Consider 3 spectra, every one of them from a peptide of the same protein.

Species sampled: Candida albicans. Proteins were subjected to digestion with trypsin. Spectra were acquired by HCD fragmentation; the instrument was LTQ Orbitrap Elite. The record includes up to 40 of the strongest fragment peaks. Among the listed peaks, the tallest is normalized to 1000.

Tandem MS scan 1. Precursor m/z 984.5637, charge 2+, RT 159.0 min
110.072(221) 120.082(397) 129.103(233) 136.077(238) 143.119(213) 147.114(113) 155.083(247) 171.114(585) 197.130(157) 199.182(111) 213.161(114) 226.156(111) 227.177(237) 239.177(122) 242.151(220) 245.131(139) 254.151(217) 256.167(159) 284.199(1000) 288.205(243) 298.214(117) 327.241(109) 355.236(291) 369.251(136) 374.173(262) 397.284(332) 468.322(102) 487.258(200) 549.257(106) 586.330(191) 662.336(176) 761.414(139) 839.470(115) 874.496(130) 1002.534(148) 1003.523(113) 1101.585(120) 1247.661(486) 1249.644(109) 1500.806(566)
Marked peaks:
y1 +K	147.11
y5	549.26
y6 +L	662.34
y7 +V	761.41
y8 +I	874.50
y11 +PFE	1247.66
y14 +PGV	1500.81
b2 +AV	171.11
b3 +L	284.20
b4 +L	397.28
b5 +A	468.32
y1-H2O	129.10
a2	143.12
int. PG	155.08
int. VP	197.13
int. LL-CO	199.18
int. VL	213.16
int. LL	227.18
int. PF	245.13
int. PGV	254.15
int. LLA	298.21
int. PFE	374.17
int. PFEI	487.26
int. PFEIV	586.33
F immonium	120.08
Suggested sequence: AVLLAPGVPFEIVLTDEGK
Probability: 99%

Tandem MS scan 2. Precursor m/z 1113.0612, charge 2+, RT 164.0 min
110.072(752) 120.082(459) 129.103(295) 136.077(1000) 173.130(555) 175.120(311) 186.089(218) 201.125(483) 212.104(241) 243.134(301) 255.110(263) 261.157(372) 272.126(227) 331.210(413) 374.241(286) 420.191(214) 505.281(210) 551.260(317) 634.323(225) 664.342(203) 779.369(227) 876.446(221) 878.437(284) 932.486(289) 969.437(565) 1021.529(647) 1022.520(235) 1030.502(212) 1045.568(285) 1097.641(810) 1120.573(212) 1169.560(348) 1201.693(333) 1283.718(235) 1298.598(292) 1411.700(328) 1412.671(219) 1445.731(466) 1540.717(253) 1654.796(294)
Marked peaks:
y3 +GGK	261.16
y4 +L	374.24
y5 +M	505.28
y6 +E	634.32
y9 +GYD	969.44
y11 +SI	1169.56
y12 +E	1298.60
y13 +I	1411.70
y14 +E	1540.72
b2 +SI	201.13
y1-H2O	129.10
a2	173.13
Y immonium	136.08
Suggested sequence: SIGQSVLEIESIGYDEMLGGK
Probability: 99%

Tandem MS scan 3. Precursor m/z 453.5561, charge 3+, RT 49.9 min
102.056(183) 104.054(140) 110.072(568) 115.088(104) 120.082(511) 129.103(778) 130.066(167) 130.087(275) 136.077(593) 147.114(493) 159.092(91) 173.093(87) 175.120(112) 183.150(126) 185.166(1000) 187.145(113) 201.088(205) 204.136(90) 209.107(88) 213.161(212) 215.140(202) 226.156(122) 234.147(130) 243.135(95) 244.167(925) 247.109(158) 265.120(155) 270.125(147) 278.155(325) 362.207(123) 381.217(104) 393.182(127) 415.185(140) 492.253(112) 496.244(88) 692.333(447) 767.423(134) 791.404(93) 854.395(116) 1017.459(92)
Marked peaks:
y1 +K	147.11
y2 +S	234.15
y3 +F	381.22
y4 +D	496.24
y7 +DDK	854.40
y8 +Y	1017.46
b2 +VL	213.16
y1-H2O	129.10
y1-NH3	130.09
a2	185.17
E immonium	102.06
F immonium	120.08
Y immonium	136.08
Suggested sequence: VLEYDDKDFSK
Probability: 99%
Likely also present: LVAEVDMK [z=2] - y2 278.16, y3 393.18, y4 492.25, y6 692.33, y7 791.40

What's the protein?
Hsp70 family chaperone (LHS1, A0A1D8PGU0).

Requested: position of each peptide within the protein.
AVLLAPGVPFEIVLTDEGK (30-48), SIGQSVLEIESIGYDEMLGGK (249-269), VLEYDDKDFSK (794-804).

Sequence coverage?
Coverage 5% (51/932 residues).